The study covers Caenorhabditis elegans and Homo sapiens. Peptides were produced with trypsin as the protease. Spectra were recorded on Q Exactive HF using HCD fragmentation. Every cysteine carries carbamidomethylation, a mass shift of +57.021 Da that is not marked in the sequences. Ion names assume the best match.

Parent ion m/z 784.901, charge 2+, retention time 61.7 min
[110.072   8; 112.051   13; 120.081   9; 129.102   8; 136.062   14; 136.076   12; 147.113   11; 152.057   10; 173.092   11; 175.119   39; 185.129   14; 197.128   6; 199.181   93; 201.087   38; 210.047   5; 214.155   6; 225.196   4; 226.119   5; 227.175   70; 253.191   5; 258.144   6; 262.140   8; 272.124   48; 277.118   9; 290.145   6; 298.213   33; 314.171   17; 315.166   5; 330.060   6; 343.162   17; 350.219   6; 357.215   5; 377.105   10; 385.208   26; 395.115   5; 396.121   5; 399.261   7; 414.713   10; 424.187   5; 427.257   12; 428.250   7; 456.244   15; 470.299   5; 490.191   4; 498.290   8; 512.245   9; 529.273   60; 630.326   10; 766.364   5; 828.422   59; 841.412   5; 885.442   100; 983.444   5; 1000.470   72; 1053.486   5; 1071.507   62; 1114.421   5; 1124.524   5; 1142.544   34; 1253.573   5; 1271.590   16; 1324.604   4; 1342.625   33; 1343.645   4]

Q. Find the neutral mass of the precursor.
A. M = (m/z − 1.00728) × 2 = 1567.787 Da.

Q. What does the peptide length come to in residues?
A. Peptide length = 16 residues.

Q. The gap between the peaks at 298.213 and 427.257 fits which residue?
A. The spacing comes out at 129.044. That corresponds to glutamate (E), residue mass 129.043.

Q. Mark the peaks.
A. 175.119 = y1 +R, 290.145 = y2 +D, 529.273 = y5 +PAA, 630.326 = y6 +T, 828.422 = y8 +PT, 414.713 = y8²⁺, 885.442 = y9 +G, 1000.470 = y10 +N[+0.9840], 1071.507 = y11 +A, 1142.544 = y12 +A, 1271.590 = y13 +E, 1342.625 = y14 +A, 227.175 = b2 +II, 298.213 = b3 +A, 427.257 = b4 +E, 498.290 = b5 +A, 512.245 = y5-NH3, 983.444 = y10-NH3, 1124.524 = y12-H2O, 1253.573 = y13-H2O, 1324.604 = y14-H2O, 199.181 = a2, 399.261 = a4, 470.299 = a5, 173.092 = int. AE-CO, 185.129 = int. IA, 201.087 = int. AE, 272.124 = int. AEA, 314.171 = int. IAE, 343.162 = int. AEAA, 385.208 = int. IAEA

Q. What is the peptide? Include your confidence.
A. IIAEAAN[+0.9840]GPTTPAADR
Confidence in the match: 0.99